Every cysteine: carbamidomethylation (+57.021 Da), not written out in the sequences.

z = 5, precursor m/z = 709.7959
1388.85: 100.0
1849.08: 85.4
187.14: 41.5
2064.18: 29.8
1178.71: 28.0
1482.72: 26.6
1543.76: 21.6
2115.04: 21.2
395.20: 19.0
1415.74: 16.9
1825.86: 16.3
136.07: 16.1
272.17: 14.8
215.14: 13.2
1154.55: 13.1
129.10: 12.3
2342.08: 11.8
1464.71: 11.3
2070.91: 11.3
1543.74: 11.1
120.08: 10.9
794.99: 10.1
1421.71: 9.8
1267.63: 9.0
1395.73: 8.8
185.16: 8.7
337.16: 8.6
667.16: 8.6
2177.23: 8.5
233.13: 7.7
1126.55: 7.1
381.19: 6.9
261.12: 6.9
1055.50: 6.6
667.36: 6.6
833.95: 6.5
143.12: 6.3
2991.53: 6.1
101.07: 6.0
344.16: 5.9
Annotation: 1178.71 is y11 | 1388.85 is y13 +PL | 794.99 is y15^2 +TV | 1849.08 is y17 +PY | 2064.18 is y20 +GSA | 2177.23 is y21 +L | 215.14 is b2 +TI | 129.10 is y1-H2O | 187.14 is a2 | 233.13 is int PY-CO | 261.12 is int PY | 101.07 is immonium Q | 120.08 is immonium F | 136.07 is immonium Y
Sequence: TIPYSDKLFGM(ox)VLGSAPYTVPLPKKPVQSGPLK
Confidence: 0.60
Measured neutral mass: 3543.943 Da

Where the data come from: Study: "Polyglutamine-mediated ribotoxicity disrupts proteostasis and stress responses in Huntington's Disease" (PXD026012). Species in the dataset: Homo sapiens and Mus musculus. Polysome or detergent-resistant aggregate proteins precipitated with methanol-chloroform, reduced, alkylated and trypsin digested in urea. Peptides were separated by nanoLC on a C18 EASY-Spray column and analysed by data-dependent MS/MS on a Q Exactive Plus or Orbitrap Elite. Sample details: method: HCD, Orbitrap MS/MS peak list (MaxQuant). The enzyme used for digestion was trypsin. Fragments with a clear isotope pattern were recalculated as singly charged ions.